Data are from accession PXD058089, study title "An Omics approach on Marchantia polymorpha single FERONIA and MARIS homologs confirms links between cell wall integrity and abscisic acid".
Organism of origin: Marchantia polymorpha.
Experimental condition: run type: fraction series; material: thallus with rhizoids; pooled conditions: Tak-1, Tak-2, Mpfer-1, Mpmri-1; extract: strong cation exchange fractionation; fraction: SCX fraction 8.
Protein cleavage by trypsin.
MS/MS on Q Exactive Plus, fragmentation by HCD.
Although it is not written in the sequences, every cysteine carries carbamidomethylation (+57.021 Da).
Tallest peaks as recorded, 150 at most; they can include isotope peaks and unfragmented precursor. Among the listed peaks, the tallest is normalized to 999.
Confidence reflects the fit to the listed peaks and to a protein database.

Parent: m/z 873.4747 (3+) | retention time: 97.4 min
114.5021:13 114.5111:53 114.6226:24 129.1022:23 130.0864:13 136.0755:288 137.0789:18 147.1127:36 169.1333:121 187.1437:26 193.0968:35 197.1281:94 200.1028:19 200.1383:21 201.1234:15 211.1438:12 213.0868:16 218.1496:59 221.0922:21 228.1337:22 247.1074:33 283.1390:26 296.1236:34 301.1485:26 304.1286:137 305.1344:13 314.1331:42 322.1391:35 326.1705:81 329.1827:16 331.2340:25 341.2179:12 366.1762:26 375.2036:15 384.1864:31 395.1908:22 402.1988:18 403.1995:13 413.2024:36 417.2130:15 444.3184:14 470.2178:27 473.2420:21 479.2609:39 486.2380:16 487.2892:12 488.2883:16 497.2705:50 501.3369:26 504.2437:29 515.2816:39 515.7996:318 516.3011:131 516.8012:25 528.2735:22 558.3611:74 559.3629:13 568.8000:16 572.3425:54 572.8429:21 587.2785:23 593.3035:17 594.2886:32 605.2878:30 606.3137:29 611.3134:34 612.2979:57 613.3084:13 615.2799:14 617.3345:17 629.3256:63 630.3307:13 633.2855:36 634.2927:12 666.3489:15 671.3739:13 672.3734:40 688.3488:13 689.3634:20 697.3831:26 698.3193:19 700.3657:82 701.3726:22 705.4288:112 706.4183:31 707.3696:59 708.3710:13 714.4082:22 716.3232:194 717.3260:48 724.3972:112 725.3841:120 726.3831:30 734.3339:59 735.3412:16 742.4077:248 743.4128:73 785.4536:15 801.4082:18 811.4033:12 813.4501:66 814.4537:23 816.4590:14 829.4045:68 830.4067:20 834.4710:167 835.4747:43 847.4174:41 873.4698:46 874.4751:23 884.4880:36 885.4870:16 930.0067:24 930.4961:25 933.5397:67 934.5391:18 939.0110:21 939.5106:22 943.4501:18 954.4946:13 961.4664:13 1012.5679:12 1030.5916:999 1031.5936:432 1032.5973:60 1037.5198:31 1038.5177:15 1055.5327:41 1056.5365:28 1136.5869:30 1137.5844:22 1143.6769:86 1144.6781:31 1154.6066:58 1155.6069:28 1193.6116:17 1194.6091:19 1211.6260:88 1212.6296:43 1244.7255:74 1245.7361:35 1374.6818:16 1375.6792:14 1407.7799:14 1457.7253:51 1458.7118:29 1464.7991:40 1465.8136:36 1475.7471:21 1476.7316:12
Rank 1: AGATTLNIPDTVGYTLPVEFGGLIAK
Confidence: 99%
PTMs: none | Elemental formula: C120H192N28O37 | Precursor mass error: +0.7 ppm | Matched intensity: 78% | Backbone bonds with an ion: 22 of 25 | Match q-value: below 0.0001 | Protein: 2-isopropylmalate synthase (AXG93_1200s1730, A0A176WL07) | Protein's organism: Marchantia polymorpha | Precursor neutral mass: 2617.402 Da | Stretches of unproven order: A1-A3, P9-D10
Fragment assignments: y1-H2O 129.1022, y1-NH3 130.0864, imm. Y 136.0755, imm. Y 13C 137.0789, y1 147.1127, internal-PV-CO 169.1333, internal-GY-CO 193.0968, internal-PV 197.1281, b3 200.1028, y2-H2O 200.1383, y2-NH3 201.1234, internal-IP 211.1438, internal-PD 213.0868, y2 218.1496, internal-GY 221.0922, internal-LN 228.1337, b4-H2O 283.1390, internal-PDT-H2O 296.1236, b4 301.1485, internal-GYT-H2O 304.1286, internal-GYT-H2O 13C 305.1344, internal-PDT 314.1331, internal-GYT 322.1391, internal-IPD 326.1705, internal-TLN 329.1827, y3 331.2340, internal-LNI 341.2179, internal-FGGL 375.2036, b5-H2O 384.1864, b5 402.1988, internal-PDTV 413.2024, y4 444.3184, internal-PVEF 473.2420, a6 487.2892, b6-H2O 497.2705, y5 501.3369, b6 515.2816, y10(2+) 515.7996, y10(2+) 13C 516.3011, y10(2+) 13C2 516.8012, y6 558.3611, y6 13C 559.3629, y11(2+) 572.3425, y11(2+) 13C 572.8429, internal-PVEFGG 587.2785, b7-H2O 611.3134, b7-NH3 612.2979, b7 629.3256, b7 13C 630.3307, internal-PDTVGY 633.2855, internal-PDTVGY 13C 634.2927, y7 705.4288, b8-H2O 724.3972, b8-NH3 725.3841, b8-NH3 13C 726.3831, b8 742.4077, b8 13C 743.4128, y8-H2O 816.4590, y8 834.4710, y8 13C 835.4747, prec(3+) 873.4698, y18-H2O(2+) 930.0067, y18-NH3(2+) 930.4961, y9 933.5397, y9 13C 934.5391, y18(2+) 939.0110, y18(2+) 13C 939.5106, b10 954.4946, y10 1030.5916, y10 13C 1031.5936, y10 13C2 1032.5973, b11-H2O 1037.5198, b11-H2O 13C 1038.5177, b11 1055.5327, b11 13C 1056.5365, b12-H2O 1136.5869, b12-H2O 13C 1137.5844, y11 1143.6769, y11 13C 1144.6781, b12 1154.6066, b12 13C 1155.6069, b13-H2O 1193.6116, b13-NH3 1194.6091, b13 1211.6260, b13 13C 1212.6296, y12 1244.7255, y12 13C 1245.7361, b14 1374.6818, b14 13C 1375.6792, y13 1407.7799, b15-H2O 1457.7253, y14 1464.7991, y14 13C 1465.8136, b15 1475.7471